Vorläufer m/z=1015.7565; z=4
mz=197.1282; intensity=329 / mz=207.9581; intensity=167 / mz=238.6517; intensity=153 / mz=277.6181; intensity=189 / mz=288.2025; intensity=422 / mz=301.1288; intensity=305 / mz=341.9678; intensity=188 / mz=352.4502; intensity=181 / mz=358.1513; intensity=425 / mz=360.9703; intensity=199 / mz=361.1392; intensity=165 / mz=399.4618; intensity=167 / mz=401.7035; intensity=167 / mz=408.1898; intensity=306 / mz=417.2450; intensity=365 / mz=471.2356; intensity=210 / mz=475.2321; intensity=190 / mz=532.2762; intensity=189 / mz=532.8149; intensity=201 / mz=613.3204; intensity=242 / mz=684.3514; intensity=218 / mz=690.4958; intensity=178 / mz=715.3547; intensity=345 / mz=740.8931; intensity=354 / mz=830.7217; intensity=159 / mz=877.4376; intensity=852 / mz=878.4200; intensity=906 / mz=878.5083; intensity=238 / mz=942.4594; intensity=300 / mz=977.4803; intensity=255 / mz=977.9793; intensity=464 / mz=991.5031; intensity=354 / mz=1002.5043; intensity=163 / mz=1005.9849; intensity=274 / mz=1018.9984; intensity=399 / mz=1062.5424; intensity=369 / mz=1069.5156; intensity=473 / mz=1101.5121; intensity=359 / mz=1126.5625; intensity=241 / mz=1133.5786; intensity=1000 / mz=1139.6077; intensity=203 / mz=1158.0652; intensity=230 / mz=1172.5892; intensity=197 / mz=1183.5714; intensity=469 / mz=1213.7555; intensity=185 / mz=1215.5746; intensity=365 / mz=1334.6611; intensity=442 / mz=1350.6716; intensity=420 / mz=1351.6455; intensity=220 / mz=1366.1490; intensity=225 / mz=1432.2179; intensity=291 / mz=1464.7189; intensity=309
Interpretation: YHGLPFYIAAPVSTIDITM[+15.9949]AEGSEIPIEERNPDELR
Certainty: high
Alternatives: none
PTMs: oxidation on M19
Elemental formula: C181H279N45O59S
Error: +0.8 ppm
Share of listed intensity explained: 64%
Bond coverage: 19 of 35
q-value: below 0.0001
Source protein: Methylthioribose-1-phosphate isomerase (mtnA, Q8KBH1)
Location: 268-303
Taxon: Chlorobaculum tepidum
Neutral mass: 4058.997 Da
Fragment assignments: 197.1282 internal-PV, 288.2025 y2, 301.1288 b2, 358.1513 b3, 408.1898 internal-PFY, 417.2450 y3, 471.2356 b4, 532.2762 y4, 613.3204 internal-PVSTID, 684.3514 y11 2+, 715.3547 b6, 740.8931 y12 2+, 877.4376 y15 2+, 878.4200 b7, 977.4803 y17 2+, 977.9793 y17 2+ 13C, 991.5031 b8, 1062.5424 b9, 1069.5156 y19-CH4SO 2+, 1101.5121 y19 2+, 1133.5786 b10, 1158.0652 y20 2+, 1183.5714 y21-CH4SO 2+, 1215.5746 y21 2+, 1350.6716 y11-NH3, 1366.1490 y24 2+

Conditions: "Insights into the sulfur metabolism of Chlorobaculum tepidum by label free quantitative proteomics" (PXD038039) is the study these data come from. The sample material stems from Chlorobaculum tepidum TLS. Recorded for this sample: material: whole cell lysate; time: 40 hours post incubation. The sample was digested using trypsin. MS2 fragmentation method: HCD.